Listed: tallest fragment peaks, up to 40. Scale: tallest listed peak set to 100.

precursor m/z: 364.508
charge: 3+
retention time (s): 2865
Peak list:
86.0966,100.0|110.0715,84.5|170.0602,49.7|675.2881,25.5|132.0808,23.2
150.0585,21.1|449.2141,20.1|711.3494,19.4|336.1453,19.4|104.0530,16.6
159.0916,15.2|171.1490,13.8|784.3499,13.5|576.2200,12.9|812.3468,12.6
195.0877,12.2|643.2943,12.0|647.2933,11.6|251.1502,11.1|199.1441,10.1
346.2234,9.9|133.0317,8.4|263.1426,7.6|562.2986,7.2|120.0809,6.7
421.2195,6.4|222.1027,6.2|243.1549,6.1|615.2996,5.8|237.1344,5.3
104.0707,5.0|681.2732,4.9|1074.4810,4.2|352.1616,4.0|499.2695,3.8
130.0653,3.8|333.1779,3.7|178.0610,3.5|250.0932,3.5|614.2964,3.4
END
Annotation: 150.06 (y1 +M) | 263.14 (y2 +I) | 499.27 (y4 +VH) | 614.30 (y5 +D) | 711.35 (y6 +P) | 195.09 (int GH) | 237.13 (int VH) | 251.15 (int HI) | 352.16 (int DVH) | 449.21 (int HPDV) | 562.30 (int PDVHI) | 86.10 (imm. L/I) | 104.05 (imm. M) | 110.07 (imm. H) | 159.09 (imm. W)
Top hit: WGHPDVHIM (0.99)
Modified residues: none
Molecular formula: C50H70N14O12S
Theoretical neutral mass: 1090.5018 Da
Matched intensity: 54%
Protein: Serrate RNA effector molecule homolog (SRRT, Q9BXP5)
Protein positions: 115-123
Organism: Homo sapiens
Neutral mass: 1090.502 Da
Order not shown by the fragments: W1-H3, V6-H7

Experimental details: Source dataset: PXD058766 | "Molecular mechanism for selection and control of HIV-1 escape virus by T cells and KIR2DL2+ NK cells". Species listed for the study: Homo sapiens and Human immunodeficiency virus 1. HLA class I-peptide complexes immunoprecipitated with W6/32 from infected cells, acid-eluted, RP-HPLC pre-fractionated into odd/even pools; nanoLC C18 60 min gradient, Q Exactive HF-X DDA, HCD. Recorded for this sample: strain: CD4.221-C*12:02; material: B lymphoblastoid cells; treatment: HIV-1 NL4-3 PolV472A infection; genotype: virus Pol V472A mutant; time: 3 days post infection; extract: HLA class I peptides (W6/32 immunoprecipitation); fraction: even fraction pool. Enzyme field: none; sample not digested.